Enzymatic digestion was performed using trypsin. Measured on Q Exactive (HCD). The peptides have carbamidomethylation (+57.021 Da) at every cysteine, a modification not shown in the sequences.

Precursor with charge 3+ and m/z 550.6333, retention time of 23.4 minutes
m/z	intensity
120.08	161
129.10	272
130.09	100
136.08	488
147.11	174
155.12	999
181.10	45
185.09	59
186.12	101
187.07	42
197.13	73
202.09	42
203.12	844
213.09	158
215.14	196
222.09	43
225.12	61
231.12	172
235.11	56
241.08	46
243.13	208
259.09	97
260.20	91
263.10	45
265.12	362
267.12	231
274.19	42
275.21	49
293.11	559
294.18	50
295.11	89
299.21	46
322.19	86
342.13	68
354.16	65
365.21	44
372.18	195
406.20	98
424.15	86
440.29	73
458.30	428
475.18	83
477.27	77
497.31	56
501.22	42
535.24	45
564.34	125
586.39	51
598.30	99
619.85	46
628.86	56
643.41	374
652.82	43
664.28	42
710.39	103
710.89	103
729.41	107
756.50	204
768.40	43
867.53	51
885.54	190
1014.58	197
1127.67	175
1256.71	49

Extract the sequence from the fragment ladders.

The precursor sits at m/z 550.6333 with charge 3+, so the neutral mass is 1648.878 Da.

From the C-terminus, the y series, with water plus one proton (19.018) as its origin:
y1 147.11: +128.09 = K
y2 260.20: +113.09 = L/I
y4 458.30: +198.10 = a gap consistent with P + T
y5 586.39: +128.09 = K
y6 643.41: +57.02 = G
y7 756.50: +113.09 = L/I
y8 885.54: +129.04 = E
y9 1014.58: +129.04 = E
y10 1127.67: +113.09 = L/I
y11 1256.71: +129.04 = E
Delta (MH+ - last y): 393.18 = residues not identified by this step

Together the steps give (393.18 Da)ELEELGK(198.10 Da)LK, with each open stretch written as its mass. I and L are not distinguished.

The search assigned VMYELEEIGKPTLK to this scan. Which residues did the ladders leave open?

- VMY: calculated 393.172, observed 393.18
- PT: calculated 198.100, observed 198.10
Whole peptide: calculated 1648.875 Da, measured 1648.878.

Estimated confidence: 0.99
Peak labels: 147.11 y1+, 260.20 y2+, 458.30 y4+, 586.39 y5+, 643.41 y6+, 756.50 y7+, 885.54 y8+, 1014.58 y9+, 1127.67 y10+, 564.34 y10++, 1256.71 y11+, 628.86 y11++, 710.39 y12++, 231.12 b2+, 129.10 y1-H2O+, 130.09 y1-NH3+, 440.29 y4-H2O+, 867.53 y8-H2O+, 619.85 y11-H2O++, 203.12 a2+, 186.12 int(GK), 197.13 int(TL-H2O), 215.14 int(TL), 225.12 int(EL-H2O), 241.08 int(EE-H2O), 243.13 int(EL), 259.09 int(EE), 265.12 int(YE-CO), 267.12 int(MY-CO), 293.11 int(YE), 295.11 int(MY), 299.21 int(IGK), 354.16 int(ELE-H2O), 372.18 int(ELE), 406.20 int(YEL), 424.15 int(MYE), 501.22 int(ELEE), 535.24 int(YELE), 136.08 Y immonium, 710.89 y12++ isotope